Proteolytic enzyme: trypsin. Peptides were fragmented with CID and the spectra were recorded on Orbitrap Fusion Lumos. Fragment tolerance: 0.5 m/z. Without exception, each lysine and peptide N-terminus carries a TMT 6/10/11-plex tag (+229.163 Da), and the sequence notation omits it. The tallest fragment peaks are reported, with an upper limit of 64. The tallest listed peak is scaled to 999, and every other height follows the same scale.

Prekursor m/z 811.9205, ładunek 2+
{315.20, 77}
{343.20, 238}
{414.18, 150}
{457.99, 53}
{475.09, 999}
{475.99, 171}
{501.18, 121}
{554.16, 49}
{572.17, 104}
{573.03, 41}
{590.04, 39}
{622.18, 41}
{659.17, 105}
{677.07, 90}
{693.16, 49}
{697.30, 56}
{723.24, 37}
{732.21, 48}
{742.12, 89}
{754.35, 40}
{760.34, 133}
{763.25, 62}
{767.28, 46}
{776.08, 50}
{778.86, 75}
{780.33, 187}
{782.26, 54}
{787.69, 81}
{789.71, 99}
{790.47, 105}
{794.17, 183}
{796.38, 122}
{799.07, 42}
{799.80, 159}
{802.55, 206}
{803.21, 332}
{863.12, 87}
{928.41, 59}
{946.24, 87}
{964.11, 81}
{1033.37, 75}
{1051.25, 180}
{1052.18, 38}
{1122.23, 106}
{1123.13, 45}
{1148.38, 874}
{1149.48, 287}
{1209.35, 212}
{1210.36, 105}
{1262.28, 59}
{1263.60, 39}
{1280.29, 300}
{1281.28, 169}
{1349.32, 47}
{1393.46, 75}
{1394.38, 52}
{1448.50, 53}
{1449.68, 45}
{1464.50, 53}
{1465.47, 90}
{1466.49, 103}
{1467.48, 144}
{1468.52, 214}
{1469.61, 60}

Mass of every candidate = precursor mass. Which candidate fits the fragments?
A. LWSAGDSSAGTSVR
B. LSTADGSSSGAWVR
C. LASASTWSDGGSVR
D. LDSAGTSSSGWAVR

Answer: C

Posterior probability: 99%
Fragment assignments:
315.20	a1+
343.20	b1+
414.18	b2+
457.99	y5-NH3+
475.09	y5+
475.99	y5+ M+1
501.18	b3+
554.16	b4-H2O+
572.17	b4+
590.04	y6+
659.17	b5+
677.07	y7+
732.21	a6+
742.12	b6-H2O+
760.34	b6+
803.21	precursor-H2O++
863.12	y8+
928.41	b7-H2O+
946.24	b7+ or y9-H2O+
1051.25	y10+
1052.18	y10+ M+1
1122.23	y11+
1123.13	y11+ M+1
1148.38	b9+
1149.48	b9+ M+1
1209.35	y12+
1210.36	y12+ M+1
1280.29	y13+
1281.28	y13+ M+1
1448.50	b13+
1449.68	b13+ M+1